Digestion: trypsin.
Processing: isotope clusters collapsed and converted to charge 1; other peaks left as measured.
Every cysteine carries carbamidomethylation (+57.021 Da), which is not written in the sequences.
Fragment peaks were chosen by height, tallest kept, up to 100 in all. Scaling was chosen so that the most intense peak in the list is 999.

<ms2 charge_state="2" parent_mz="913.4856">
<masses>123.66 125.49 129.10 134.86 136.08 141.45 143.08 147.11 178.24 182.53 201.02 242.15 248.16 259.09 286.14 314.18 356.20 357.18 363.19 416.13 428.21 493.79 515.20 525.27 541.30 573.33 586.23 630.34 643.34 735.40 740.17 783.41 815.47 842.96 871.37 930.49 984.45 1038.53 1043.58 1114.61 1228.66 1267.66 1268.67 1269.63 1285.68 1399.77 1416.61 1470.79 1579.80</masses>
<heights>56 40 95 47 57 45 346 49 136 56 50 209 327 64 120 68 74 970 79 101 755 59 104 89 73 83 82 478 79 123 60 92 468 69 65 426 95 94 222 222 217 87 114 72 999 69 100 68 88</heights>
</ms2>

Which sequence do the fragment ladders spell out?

Neutral mass 1824.957 Da (precursor m/z 913.4856, 2+).

From the C-terminus, the y series, with water plus one proton (19.018) as its origin:
y1 147.11: +128.09 = K
y2 248.16: +101.05 = T
y3 363.19: +115.03 = D
y5 573.33: +210.14 = a gap that fits L/I + P (order open)
y6 630.34: +57.01 = G
y8 815.47: +185.13 = a gap that fits G + K (order open)
y9 930.49: +115.02 = D
y10 1043.58: +113.09 = L/I
y11 1114.61: +71.03 = A
y12 1228.66: +114.05 = N
y13 1285.68: +57.02 = G
The gap from the last y ion to the whole peptide (MH+) is 540.28, which corresponds to a gap of unknown composition

Series: b; read from: N-terminus; start: a proton (1.007):
b(n) 143.08: +142.07 = tentatively A + A
b(n) 242.15: +99.07 = V
b(n) 357.18: +115.03 = D
b(n) 428.21: +71.03 = A
b(n) 541.30: +113.09 = L/I
b(n) 783.41: +242.11 = a gap that fits E + L/I, or N + Q (order open)

So far the sequence reads <142.07>VDALGNALD<185.13>G<210.14>DTK, with masses in place of the unread parts. Leu and Ile weigh the same, so both are written L.

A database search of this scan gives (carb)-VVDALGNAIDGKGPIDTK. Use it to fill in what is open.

Gap 142.07 -> (carb)-V (142.074)
Gap 185.13 -> GK (185.116)
Gap 210.14 -> PI (210.137)
The peptide's calculated mass is 1824.958 Da.

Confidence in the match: good, 90%
Identified fragments:
- y1, 147.11
- y2, 248.16
- y3, 363.19
- y5, 573.33
- y6, 630.34
- y8, 815.47
- y9, 930.49
- y10, 1043.58
- y11, 1114.61
- y12, 1228.66
- y13, 1285.68
- y13^2+, 643.34
- y15^2+, 735.40
- b1, 143.08
- b2, 242.15
- b3, 357.18
- b4, 428.21
- b5, 541.30
- b8, 783.41
- y1-18, 129.10
- y13-18, 1267.66
- VDA internal, 286.14